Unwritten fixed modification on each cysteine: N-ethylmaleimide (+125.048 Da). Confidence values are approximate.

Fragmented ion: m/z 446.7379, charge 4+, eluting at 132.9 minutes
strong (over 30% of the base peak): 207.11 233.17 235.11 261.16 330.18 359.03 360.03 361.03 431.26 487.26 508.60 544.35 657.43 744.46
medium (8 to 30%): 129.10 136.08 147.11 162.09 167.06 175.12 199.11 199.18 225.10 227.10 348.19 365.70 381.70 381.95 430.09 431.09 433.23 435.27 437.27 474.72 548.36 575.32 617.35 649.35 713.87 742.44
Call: FLPESHAM[Oxidation]LGHIFIR
Confidence in the match: 0.99
Mods: oxidation on M8; Precursor mass error: -0.8 ppm; Explained intensity: 26%; Neutral mass: 1782.922 Da; Residues the ladder does not order: F1-L2, S5-L9, G10-H11, F13-I14
What each peak is:
mz,ion
175.12,y1+
233.17,a2+
261.16,b2+
381.70,y13++++
381.95,y13++++ 13C
433.23,y11+++
435.27,y3+
508.60,y13+++
548.36,y4+
617.35,y11-CH4SO++
649.35,y11++
713.87,y12++
742.44,y6+

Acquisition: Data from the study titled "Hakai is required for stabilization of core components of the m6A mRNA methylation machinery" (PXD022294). Sample organism: Drosophila melanogaster. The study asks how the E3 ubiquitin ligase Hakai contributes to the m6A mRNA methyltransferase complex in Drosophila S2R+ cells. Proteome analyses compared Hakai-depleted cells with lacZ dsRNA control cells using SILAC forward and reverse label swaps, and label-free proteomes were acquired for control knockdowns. Sample details: strain: S2R+; material: cells; genotype: control knockdown (lacZ dsRNA). The proteins were cleaved with trypsin. Measured on Q Exactive Plus (HCD).